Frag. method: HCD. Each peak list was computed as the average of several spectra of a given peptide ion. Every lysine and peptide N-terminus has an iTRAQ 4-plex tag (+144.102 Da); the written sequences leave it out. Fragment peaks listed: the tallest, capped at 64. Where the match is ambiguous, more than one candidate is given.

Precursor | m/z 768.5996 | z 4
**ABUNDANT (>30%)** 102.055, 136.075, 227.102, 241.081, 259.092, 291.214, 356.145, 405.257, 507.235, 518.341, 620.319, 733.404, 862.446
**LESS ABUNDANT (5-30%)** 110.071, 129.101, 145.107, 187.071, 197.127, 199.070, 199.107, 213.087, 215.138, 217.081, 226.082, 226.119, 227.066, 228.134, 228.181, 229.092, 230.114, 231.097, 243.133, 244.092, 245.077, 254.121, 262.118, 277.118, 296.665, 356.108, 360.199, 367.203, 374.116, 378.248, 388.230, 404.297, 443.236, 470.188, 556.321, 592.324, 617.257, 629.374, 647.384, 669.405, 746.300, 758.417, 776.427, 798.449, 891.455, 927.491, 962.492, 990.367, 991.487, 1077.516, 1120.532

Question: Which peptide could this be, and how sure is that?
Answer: SQM[+15.9949]ILEEEPEENFEEDADEELNK, 0.99

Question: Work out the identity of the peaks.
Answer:
  102.055 imm(E)
  145.107 intact tag
  187.071 DA internal
  199.107 EP-CO internal
  215.138 LE-CO internal
  217.081 ED-CO internal
  226.082 EN-H2O internal
  227.066 ED-H2O internal
  227.102 EP internal
  228.134 LN internal
  231.097 EE-CO internal
  241.081 EE-H2O internal
  243.133 LE internal
  244.092 EN internal
  245.077 ED internal
  259.092 EE internal
  262.118 NF internal
  277.118 FE internal
  291.214 y1
  356.108 EED-H2O internal
  356.145 EEP internal
  360.199 b2
  374.116 EED internal
  388.230 y2-NH3
  405.257 y2
  443.236 b3-CH4SO
  470.188 PEEN internal
  507.235 b3
  518.341 y3
  556.321 b4-CH4SO
  592.324 a4
  617.257 PEENF internal
  620.319 b4
  629.374 y4-H2O
  647.384 y4
  669.405 b5-CH4SO
  733.404 b5
  746.300 PEENFE internal
  758.417 y5-H2O
  776.427 y5
  798.449 b6-CH4SO
  862.446 b6
  891.455 y6
  927.491 b7-CH4SO
  962.492 y7
  991.487 b7
  1077.516 y8
  1120.532 b8